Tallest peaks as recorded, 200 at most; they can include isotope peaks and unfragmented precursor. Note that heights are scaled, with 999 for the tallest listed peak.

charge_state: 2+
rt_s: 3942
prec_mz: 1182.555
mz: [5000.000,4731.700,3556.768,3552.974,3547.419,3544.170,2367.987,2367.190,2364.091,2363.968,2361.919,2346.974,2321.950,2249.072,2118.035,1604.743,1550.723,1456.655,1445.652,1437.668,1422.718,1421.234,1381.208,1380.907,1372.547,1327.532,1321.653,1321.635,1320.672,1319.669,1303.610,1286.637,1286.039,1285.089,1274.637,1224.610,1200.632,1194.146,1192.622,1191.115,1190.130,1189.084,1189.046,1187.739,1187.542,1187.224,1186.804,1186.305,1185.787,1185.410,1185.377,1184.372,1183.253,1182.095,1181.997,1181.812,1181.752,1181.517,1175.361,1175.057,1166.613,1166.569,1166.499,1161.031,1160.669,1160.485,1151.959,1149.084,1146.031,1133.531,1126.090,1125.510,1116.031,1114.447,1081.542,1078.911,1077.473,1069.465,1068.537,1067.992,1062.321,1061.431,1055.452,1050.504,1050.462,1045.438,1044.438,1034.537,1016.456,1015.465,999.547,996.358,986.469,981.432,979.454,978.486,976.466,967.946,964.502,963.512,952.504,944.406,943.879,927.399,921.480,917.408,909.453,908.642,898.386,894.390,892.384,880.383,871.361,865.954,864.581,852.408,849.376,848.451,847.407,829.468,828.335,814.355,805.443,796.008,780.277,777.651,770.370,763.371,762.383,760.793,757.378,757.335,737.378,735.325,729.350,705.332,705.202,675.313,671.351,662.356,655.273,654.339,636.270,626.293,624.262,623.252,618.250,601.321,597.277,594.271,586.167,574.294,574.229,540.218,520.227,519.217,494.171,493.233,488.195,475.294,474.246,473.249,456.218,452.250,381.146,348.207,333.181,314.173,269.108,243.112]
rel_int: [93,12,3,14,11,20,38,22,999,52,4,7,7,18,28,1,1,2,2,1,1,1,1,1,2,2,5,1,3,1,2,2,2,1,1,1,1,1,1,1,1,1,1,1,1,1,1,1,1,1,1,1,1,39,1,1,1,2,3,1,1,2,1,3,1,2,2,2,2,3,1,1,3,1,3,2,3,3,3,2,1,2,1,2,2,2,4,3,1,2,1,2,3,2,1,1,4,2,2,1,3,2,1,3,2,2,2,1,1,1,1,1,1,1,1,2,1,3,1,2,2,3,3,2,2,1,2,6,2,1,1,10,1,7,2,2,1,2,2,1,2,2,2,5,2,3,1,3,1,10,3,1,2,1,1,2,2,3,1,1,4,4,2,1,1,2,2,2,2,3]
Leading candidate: DMPLHYGETPGGSIFSTTPGGSR - possible, 60%
Interpreted peaks: precursor 2364.091, y21 2118.035, y22 2249.072, b5 594.271, b6 757.335, b9 1044.438, y5 473.249, y22-H2O^2 1116.031, b7 814.355, y14 1320.672, y9 909.453, y14-NH3 1303.610, y5-NH3 456.218, y21-H2O^2 1050.504, y12 1166.569, b9 iso1 1045.438, y8 762.383, a9 1016.456, y16 1550.723, b14-H2O 1437.668, y6 574.294

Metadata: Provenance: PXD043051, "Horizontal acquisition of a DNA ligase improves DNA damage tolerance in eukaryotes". Material from Adineta vaga was analysed. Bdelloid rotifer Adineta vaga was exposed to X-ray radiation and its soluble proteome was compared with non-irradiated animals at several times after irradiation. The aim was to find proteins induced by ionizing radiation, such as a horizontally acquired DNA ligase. Experimental condition: material: whole animal soluble protein extract. Digest: trypsin. Spectrometer: timsTOF Pro.